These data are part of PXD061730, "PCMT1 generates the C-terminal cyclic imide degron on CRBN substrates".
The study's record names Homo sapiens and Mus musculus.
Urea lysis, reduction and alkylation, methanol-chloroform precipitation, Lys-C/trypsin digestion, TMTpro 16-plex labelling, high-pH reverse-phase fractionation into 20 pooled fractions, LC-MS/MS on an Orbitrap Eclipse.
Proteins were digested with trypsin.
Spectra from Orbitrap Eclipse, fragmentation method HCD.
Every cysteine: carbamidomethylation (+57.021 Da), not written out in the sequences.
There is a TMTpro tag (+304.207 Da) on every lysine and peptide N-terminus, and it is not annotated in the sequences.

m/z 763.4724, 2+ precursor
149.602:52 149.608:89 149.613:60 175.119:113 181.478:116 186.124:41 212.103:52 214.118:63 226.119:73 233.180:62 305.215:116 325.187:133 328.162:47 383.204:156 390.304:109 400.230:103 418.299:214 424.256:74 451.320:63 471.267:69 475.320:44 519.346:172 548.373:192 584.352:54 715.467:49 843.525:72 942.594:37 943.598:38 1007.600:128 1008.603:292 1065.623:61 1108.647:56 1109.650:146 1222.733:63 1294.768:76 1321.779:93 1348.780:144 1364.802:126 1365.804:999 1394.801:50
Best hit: LTPVQVLAPQR
Estimated confidence: 0.99
Close rivals: -
Chemical formula: C63[13C]7H121N17[15N]2O18; Theoretical neutral mass: 1524.9313 Da; Precursor mass error: -0.7 ppm; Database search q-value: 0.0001; Organism: Mus musculus; Measured neutral mass: 1524.930 Da; Order not shown by the fragments: P3-V4, P9-Q10
Identified fragments:
y1 175.119
whole tag 305.215
internal-PVQ 325.187
y3-17 383.204
a1 390.304
y3 400.230
b1 418.299
internal-PVQV 424.256
y4 471.267
b2 519.346
y5 584.352
b4 715.467
b5 843.525
b6 942.594
b6 13C 943.598
y9 1007.600
y10 1108.647